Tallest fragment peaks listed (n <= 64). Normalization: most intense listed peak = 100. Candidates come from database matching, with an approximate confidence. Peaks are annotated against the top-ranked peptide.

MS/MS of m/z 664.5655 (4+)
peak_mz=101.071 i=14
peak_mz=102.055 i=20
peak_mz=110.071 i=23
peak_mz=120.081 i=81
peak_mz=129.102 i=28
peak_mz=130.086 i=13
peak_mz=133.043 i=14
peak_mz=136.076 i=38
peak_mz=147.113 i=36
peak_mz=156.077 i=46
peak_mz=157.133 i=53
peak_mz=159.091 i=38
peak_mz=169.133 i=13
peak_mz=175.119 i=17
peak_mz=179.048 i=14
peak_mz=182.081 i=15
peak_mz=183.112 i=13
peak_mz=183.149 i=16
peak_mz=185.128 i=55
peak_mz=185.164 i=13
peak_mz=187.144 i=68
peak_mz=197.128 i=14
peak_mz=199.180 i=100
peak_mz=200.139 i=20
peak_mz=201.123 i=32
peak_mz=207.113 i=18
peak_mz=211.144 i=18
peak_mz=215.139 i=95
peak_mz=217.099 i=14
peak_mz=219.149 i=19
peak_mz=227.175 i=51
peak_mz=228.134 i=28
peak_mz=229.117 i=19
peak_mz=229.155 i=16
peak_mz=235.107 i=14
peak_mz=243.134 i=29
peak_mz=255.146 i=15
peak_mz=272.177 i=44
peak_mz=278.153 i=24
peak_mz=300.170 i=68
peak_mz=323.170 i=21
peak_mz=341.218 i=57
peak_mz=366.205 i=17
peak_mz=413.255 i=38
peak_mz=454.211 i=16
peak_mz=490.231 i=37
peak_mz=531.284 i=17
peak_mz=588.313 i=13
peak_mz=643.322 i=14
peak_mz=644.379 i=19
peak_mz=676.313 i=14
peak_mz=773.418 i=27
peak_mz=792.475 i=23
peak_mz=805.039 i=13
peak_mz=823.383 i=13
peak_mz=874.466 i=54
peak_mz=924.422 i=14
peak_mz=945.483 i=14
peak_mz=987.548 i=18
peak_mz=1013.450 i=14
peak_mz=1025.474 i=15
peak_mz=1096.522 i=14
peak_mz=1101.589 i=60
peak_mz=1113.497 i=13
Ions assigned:
* 147.113 = y1 +K
* 278.153 = y2 +M
* 643.322 = y5 +HEV
* 805.039 = y21³⁺
* 243.134 = b2 +LE
* 129.102 = y1-H2O
* 130.086 = y1-NH3
* 215.139 = a2
* 101.071 = imm(Q)
* 102.055 = imm(E)
* 110.071 = imm(H)
* 133.043 = imm(C(cam))
Top candidate: LETARPEGGELDDIC[+57.0215]DQIHEVMK
Confidence: 0.60
Competing matches: something else (prob. 0.40)
Likely interfering peptide: IINLTELELNR, charge 2, m/z 664.38; its peaks: y1 175.119, b2 227.175, b3 341.218, y4 531.284, y6 773.418, y7 874.466, y8 987.548, y9 1101.589

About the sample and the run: Organism of origin: Arabidopsis thaliana. The sample: material: anthers; time: flower stage 12-15; genotype: wild type; extract: anti-FLAG immunoprecipitation. Proteins were cut into peptides with trypsin. The measurements used LTQ as the mass spectrometer and HCD for fragmentation.